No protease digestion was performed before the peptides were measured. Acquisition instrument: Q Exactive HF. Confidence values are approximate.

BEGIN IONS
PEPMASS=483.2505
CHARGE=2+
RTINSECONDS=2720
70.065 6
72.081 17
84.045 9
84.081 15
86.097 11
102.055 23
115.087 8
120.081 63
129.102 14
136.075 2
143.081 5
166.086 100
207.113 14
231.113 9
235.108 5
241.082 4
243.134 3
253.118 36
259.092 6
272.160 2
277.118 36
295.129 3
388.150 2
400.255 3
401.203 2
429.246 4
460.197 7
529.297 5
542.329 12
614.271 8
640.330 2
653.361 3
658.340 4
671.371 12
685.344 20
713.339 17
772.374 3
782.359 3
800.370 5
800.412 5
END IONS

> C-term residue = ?
The residue is phenylalanine (F).

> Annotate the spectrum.
imm(E-H2O) at 84.045; imm(K-NH3) at 84.081; imm(L/I) at 86.097; imm(E) at 102.055; a2 at 115.087; imm(F) at 120.081; b2 at 143.081; y1 at 166.086; EE-H2O internal at 241.082; LE internal at 243.134; EE internal at 259.092; SAL internal at 272.160; y2-H2O at 277.118; y2 at 295.129; KSAL internal at 400.255; SALE internal at 401.203; b5 at 429.246; b6 at 542.329; b7-H2O at 653.361; b7 at 671.371; b8 at 800.412

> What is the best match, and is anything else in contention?
AAKSALEEF
Probability correct: 90%
Runners-up: KGDKLEEF (confidence 5%)

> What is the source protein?
SWI/SNF complex subunit SMARCC2 (SMARCC2, Q8TAQ2, Homo sapiens), residues 692 to 700.